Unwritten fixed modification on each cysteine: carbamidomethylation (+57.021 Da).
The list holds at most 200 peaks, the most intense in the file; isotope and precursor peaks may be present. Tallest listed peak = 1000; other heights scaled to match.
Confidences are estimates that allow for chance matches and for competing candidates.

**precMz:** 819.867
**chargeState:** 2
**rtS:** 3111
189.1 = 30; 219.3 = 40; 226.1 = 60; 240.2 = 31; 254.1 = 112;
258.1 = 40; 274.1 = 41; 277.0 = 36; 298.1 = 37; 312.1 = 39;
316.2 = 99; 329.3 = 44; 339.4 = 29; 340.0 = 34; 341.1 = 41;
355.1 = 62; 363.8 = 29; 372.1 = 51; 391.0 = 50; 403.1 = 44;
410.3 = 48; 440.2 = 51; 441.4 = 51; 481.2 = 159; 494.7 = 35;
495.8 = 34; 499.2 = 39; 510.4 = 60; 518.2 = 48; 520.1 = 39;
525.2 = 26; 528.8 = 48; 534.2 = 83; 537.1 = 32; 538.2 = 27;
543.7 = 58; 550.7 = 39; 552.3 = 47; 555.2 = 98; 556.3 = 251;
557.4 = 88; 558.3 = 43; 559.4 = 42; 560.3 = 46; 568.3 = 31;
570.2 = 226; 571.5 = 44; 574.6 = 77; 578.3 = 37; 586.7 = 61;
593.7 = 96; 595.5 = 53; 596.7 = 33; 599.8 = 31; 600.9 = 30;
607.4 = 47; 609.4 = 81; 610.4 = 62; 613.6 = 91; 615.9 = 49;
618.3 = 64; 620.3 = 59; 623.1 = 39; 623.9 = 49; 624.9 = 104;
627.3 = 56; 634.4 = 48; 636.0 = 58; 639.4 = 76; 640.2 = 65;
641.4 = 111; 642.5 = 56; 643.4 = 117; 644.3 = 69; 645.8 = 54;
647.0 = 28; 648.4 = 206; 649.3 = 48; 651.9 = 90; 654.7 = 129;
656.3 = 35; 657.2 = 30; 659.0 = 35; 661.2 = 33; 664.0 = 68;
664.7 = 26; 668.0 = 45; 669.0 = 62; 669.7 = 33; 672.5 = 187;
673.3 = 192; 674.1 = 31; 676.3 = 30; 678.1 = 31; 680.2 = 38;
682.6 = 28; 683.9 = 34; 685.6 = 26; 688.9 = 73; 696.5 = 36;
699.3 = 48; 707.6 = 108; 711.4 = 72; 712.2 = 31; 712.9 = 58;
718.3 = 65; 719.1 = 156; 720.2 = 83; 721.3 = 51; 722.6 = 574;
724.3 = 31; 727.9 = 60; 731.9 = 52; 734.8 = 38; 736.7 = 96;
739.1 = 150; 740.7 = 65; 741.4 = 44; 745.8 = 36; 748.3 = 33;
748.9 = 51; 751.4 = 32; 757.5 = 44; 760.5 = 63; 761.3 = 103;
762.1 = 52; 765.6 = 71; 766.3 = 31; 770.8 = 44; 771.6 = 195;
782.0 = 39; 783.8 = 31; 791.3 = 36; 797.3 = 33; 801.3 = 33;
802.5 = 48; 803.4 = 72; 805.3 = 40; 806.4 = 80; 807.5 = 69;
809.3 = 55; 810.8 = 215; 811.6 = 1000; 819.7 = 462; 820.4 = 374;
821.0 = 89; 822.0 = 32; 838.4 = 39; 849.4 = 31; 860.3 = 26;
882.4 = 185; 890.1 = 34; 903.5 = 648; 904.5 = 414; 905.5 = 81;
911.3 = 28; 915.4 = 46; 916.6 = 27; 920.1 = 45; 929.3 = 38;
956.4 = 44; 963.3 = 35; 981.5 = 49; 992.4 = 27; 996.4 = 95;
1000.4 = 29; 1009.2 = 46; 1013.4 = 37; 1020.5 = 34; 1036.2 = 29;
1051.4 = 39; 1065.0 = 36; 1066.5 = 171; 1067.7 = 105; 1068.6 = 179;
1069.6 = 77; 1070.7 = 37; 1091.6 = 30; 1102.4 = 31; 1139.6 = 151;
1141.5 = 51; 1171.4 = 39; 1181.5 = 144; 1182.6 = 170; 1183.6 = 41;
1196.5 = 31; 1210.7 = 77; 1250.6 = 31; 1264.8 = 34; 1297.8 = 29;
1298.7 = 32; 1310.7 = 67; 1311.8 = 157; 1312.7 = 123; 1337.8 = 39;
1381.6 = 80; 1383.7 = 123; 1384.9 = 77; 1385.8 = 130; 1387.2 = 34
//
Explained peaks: 240.2 = b(2)-H2O | 258.1 = b(2) | 312.1 = b(3)-NH3 | 440.2 = b(4)-H2O | 555.2 = b(5)-H2O | 556.3 = b(5)-NH3 | 557.4 = b(5)-NH3 13C | 643.4 = y(6) | 718.3 = b(6)-H2O | 719.1 = b(6)-NH3 | 720.2 = b(6)-NH3 13C | 806.4 = y(7) | 810.8 = precursor-H2O++ | 903.5 = y(8) | 904.5 = y(8) 13C | 996.4 = b(8) | 1066.5 = y(9) | 1181.5 = y(10) | 1310.7 = y(11) | 1381.6 = y(12)
Candidates:
#1 QEAEDYPYGPVENK, probability 0.99
Mods: none
Chemical formula: C72H103N17O27
Calculated mass: 1637.7209 Da
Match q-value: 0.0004
Source protein: Nucleosome-remodeling factor subunit BPTF (BPTF, Q12830)
Taxon: Homo sapiens
Observed mass: 1637.719 Da
Residues whose order the peaks leave open: Q1-E2, G9-K14

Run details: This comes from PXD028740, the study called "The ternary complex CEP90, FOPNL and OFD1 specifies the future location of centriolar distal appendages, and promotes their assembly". Sample origin: Homo sapiens. The sample: strain: HEK293 Flp-In T-REx; material: centrosome-nucleus complexes; extract: streptavidin pull-down (BioID). Proteolytic enzyme: trypsin. The measurements used Orbitrap Fusion as the mass spectrometer and CID for fragmentation. Fragments were measured at unit resolution, so match them within 0.5 m/z.